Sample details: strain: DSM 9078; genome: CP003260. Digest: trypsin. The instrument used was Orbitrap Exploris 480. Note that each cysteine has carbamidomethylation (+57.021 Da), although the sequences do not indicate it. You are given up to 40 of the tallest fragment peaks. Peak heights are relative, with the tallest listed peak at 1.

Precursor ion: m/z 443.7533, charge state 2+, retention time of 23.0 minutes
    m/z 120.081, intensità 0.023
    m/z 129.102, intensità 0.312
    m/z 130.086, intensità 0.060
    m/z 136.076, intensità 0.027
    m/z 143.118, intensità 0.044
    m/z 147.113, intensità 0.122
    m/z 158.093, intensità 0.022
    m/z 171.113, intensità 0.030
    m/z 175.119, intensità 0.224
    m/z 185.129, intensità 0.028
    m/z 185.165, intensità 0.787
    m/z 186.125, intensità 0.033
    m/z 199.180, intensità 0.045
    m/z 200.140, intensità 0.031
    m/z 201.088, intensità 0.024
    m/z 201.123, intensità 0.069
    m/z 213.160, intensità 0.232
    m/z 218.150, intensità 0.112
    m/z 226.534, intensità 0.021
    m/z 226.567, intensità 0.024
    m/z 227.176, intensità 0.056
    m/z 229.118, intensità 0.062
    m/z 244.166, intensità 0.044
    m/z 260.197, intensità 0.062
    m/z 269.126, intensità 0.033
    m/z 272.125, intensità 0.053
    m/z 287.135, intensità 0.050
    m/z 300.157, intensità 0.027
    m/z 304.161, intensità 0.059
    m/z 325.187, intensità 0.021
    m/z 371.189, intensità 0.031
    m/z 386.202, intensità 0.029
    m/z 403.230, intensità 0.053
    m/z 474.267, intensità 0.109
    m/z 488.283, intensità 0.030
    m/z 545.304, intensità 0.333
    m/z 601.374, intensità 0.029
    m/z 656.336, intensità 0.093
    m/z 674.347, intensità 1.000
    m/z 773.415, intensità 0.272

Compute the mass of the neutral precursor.
885.492 Da. Working: subtract the proton mass 1.00728 from the m/z, then multiply by 2.

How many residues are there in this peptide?
Peptide length = 8 residues.

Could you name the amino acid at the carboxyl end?
Arginine, R.

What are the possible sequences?
  IVEAAVER (99%)

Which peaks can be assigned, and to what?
{"143.12": "internal-AV-CO", "158.09": "y1-NH3", "171.11": "internal-AV", "175.12": "y1", "185.17": "a2", "201.09": "internal-EA", "201.12": "internal-VE-CO", "213.16": "b2", "229.12": "internal-VE", "272.13": "internal-EAA", "287.14": "y2-NH3", "300.16": "internal-VEA", "304.16": "y2", "386.20": "y3-NH3", "403.23": "y3", "474.27": "y4", "545.30": "y5", "656.34": "y6-H2O", "674.35": "y6", "773.42": "y7"}

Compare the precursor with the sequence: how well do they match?
The calculated value is m/z 443.7533, and the resulting error is +0.1 ppm.

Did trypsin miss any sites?
No site was missed.